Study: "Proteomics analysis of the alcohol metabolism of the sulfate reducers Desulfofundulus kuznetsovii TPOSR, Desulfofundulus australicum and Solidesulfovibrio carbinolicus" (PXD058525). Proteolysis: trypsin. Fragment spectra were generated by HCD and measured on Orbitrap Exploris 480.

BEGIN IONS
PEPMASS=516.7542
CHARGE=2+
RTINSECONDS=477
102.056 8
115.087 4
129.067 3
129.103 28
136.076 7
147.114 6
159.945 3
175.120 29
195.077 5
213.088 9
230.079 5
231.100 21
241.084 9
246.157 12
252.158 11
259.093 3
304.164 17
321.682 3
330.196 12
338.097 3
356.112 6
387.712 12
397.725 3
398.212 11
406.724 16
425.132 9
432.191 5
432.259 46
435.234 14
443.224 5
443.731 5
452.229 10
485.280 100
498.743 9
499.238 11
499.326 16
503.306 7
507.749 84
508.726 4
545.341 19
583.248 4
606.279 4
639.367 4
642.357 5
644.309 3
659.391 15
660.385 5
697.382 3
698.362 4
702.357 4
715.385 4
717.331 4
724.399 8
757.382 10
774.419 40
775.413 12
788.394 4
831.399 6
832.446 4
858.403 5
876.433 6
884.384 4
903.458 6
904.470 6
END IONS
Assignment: EEDNIKER
Estimated probability: 0.99
Competing matches: nothing close
Theoretical neutral mass: 1031.4884 Da
Share of listed intensity explained: 49%
Backbone bonds with an ion: 7 of 7
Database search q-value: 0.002
Source protein: 4Fe-4S dicluster domain-containing protein (C3Y92_00575, A0A4V0YQC4)
Residues the ladder does not order: none
Interpreted peaks: 102.06 (a1) | 175.12 (y1) | 230.08 (int. DN) | 231.10 (a2) | 241.08 (b2-H2O) | 259.09 (b2) | 304.16 (y2) | 321.68 (y5-NH3++) | 330.20 (y5++) | 356.11 (b3-H2O) | 387.71 (y6++) | 432.26 (y3) | 443.22 (y7-H2O++) | 452.23 (y7++) | 507.75 (precursor-H2O++) | 545.34 (y4) | 583.25 (b5-H2O) | 642.36 (y5-NH3) | 659.39 (y5) | 757.38 (y6-NH3) | 774.42 (y6) | 858.40 (b7) | 903.46 (y7)